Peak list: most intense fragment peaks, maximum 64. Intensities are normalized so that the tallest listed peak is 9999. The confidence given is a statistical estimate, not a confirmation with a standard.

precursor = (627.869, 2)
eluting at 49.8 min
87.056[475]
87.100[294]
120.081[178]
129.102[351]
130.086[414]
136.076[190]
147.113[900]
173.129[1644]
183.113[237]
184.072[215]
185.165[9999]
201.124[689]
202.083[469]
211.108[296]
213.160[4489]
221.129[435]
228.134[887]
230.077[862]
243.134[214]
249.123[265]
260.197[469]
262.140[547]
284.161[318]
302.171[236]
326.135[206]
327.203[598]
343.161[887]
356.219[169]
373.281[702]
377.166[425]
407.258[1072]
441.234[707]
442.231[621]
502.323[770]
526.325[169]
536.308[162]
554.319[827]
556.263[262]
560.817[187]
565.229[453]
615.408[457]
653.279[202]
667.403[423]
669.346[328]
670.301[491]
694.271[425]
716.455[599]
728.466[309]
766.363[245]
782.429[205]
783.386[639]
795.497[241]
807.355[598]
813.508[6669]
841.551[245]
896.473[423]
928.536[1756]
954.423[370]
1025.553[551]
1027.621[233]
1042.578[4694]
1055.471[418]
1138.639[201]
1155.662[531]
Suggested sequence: VLNDPTLELLK (99%)
Molecular formula: C57H99N13O18
Calculated monoisotopic mass: 1253.7231 Da
Intensity explained: 77%
Taxon: Synechocystis sp.
Order not fixed by the main ion series: none
Fragment matches:
87.056: immonium N
129.102: y1-H2O
130.086: y1-NH3
147.113: y1
185.165: a2
202.083: internal-ND-CO
213.160: b2
228.134: internal-LN
230.077: internal-ND
243.134: internal-LE
260.197: y2
327.203: b3
343.161: internal-LND
356.219: internal-LEL
373.281: y3
407.258: y7^2
441.234: internal-PTLE
442.231: b4
502.323: y4
554.319: internal-PTLEL
615.408: y5
667.403: internal-PTLELL
716.455: y6
795.497: y7-H2O
813.508: y7
928.536: y8
1025.553: y9-NH3
1042.578: y9
1138.639: y10-NH3
1155.662: y10

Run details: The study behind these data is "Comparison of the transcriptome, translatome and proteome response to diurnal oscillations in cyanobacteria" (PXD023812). The sample was prepared from Synechocystis sp. PCC 6803 substr. GT-I. Recorded for this sample: strain: PCC 6803 substrain GT-I; material: cells; medium: BG-11; setting: turbidostat photobioreactor, artificial day-night light regime, 7% CO2. Peptides were produced with trypsin as the protease. Setup: Q Exactive HF, HCD.